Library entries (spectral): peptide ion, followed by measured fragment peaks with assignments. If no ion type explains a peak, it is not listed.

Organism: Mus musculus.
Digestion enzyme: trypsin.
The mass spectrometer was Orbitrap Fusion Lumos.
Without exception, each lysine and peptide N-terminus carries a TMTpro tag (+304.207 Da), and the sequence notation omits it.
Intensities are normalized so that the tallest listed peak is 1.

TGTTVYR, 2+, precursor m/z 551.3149
```text
112.087 <0.05> [imm. R-17]
136.075 <0.36> [imm. Y]
157.108 <0.03> [y1-18]
158.092 <0.16> [y1-17]
175.118 <1.00> [y1]
263.138 <0.04> [int(VY)]
305.213 <0.11> [whole tag]
321.155 <0.52> [y2-17]
338.181 <0.12> [y2]
359.191 <0.03> [int(GTTV)]
378.264 <0.03> [a1]
406.261 <0.14> [b1]
420.223 <0.05> [y3-17]
437.249 <0.09> [y3]
463.282 <0.07> [b2]
521.270 <0.02> [y4-17]
536.333 <0.04> [a3]
538.297 <0.08> [y4]
546.318 <0.05> [b3-18]
564.329 <0.19> [b3]
637.382 <0.06> [a4]
639.343 <0.04> [y5]
647.366 <0.39> [b4-18]
665.377 <0.75> [b4]
679.340 <0.03> [y6-17]
696.364 <0.23> [y6]
736.449 <0.15> [a5]
746.434 <0.18> [b5-18]
764.444 <0.72> [b5]
909.492 <0.02> [b6-18]
```
Confidence in the match: confident, 99%

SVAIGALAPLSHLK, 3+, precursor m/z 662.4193
```text
110.071 <0.16> [imm. H]
183.149 <0.06> [int(PL-28)]
197.103 <0.03> [int(SH-28)]
211.143 <0.10> [int(PL)]
225.097 <0.09> [int(SH)]
242.149 <0.03> [int(AIG)]
251.150 <0.05> [int(HL)]
280.165 <0.08> [int(PLS-18)]
298.175 <0.08> [int(PLS)]
305.214 <0.12> [whole tag]
338.182 <0.04> [int(LSH)]
392.245 <0.09> [b1]
435.234 <0.04> [int(PLSH)]
451.319 <0.75> [y1]
463.318 <0.03> [a2]
473.303 <0.08> [b2-18]
490.815 <0.03> [y6-18^2+]
491.314 <0.15> [b2]
534.359 <0.03> [a3]
544.342 <0.02> [b3-18]
548.320 <0.03> [int(PLSHL)]
562.351 <0.39> [b3]
564.403 <0.52> [y2]
591.879 <0.03> [y8^2+]
647.441 <0.03> [a4]
675.434 <0.26> [b4]
701.461 <0.51> [y3]
711.427 <0.03> [b12^2+]
732.456 <0.68> [b5]
770.488 <0.03> [y4-18]
775.498 <0.07> [a6]
788.493 <0.50> [y4]
803.492 <1.00> [b6]
888.583 <0.04> [a7]
901.575 <0.08> [y5]
916.576 <0.10> [b7]
980.614 <0.03> [y6-18]
987.614 <0.47> [b8]
998.630 <0.81> [y6]
1069.666 <0.18> [y7]
1182.754 <0.03> [y8]
1266.776 <0.03> [b11-18]
1284.780 <0.03> [b11]
1310.804 <0.04> [y10]
```
Confidence in the match: confident, 99%

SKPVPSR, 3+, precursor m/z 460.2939
```text
112.087 <0.11> [imm. R-17]
157.108 <0.07> [y1-18]
158.092 <0.16> [y1-17]
175.118 <1.00> [y1]
245.124 <0.11> [y2-17]
305.214 <0.23> [whole tag]
341.192 <0.04> [y3-18]
342.176 <0.62> [y3-17]
359.203 <0.37> [y3]
392.245 <0.12> [b1]
458.268 <0.04> [y4]
502.328 <0.04> [b4-17^2+]
555.323 <0.62> [y5]
796.552 <0.10> [a2]
824.547 <0.68> [b2]
987.622 <0.10> [y6]
992.672 <0.50> [a4]
1020.667 <0.78> [b4]
1186.736 <0.05> [b6-18]
```
Confidence in the match: confident, 99%

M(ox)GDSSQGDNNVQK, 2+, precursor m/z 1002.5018
```text
305.214 <0.48> [whole tag]
451.319 <1.00> [y1]
560.299 <0.44> [b3-64]
579.378 <0.72> [y2]
624.298 <0.20> [b3]
678.449 <0.21> [y3]
792.484 <0.25> [y4]
862.421 <0.17> [b6-64]
906.529 <0.57> [y5]
926.422 <0.18> [b6]
993.989 <0.19> [p-17^2+]
1034.469 <0.71> [b8-64]
1078.578 <0.54> [y7]
1206.639 <0.21> [y8]
1262.552 <0.48> [b10-64]
1293.661 <0.21> [y9]
1326.554 <0.21> [b10]
1361.621 <0.34> [b11-64]
1380.701 <0.31> [y10]
1489.677 <0.17> [b12-64]
```
Confidence in the match: confident, 99%

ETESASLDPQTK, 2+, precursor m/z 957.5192
```text
305.213 <0.06> [whole tag]
327.165 <0.02> [int(PQT)]
406.260 <0.02> [a1]
434.256 <0.16> [b1]
451.318 <0.18> [y1]
507.307 <0.01> [a2]
535.302 <0.06> [b2]
552.366 <0.16> [y2]
636.351 <0.03> [a3]
663.398 <0.02> [y3-17]
664.345 <0.10> [b3]
680.424 <0.04> [y3]
733.368 <0.02> [b4-18]
751.376 <0.08> [b4]
759.466 <0.05> [y4-18]
777.476 <1.00> [y4]
794.420 <0.02> [a5]
804.403 <0.03> [b5-18]
822.413 <0.10> [b5]
891.430 <0.02> [b6-18]
892.503 <0.08> [y5]
909.445 <0.12> [b6]
994.531 <0.02> [a7]
1004.520 <0.05> [b7-18]
1005.588 <0.02> [y6]
1022.529 <0.07> [b7]
1092.619 <0.04> [y7]
1119.547 <0.05> [b8-18]
1137.555 <0.75> [b8]
1163.656 <0.02> [y8]
1250.690 <0.03> [y9]
1362.668 <0.04> [b10]
1379.734 <0.01> [y10]
1463.722 <0.01> [b11]
1480.775 <0.02> [y11]
```
Confidence in the match: confident, 99%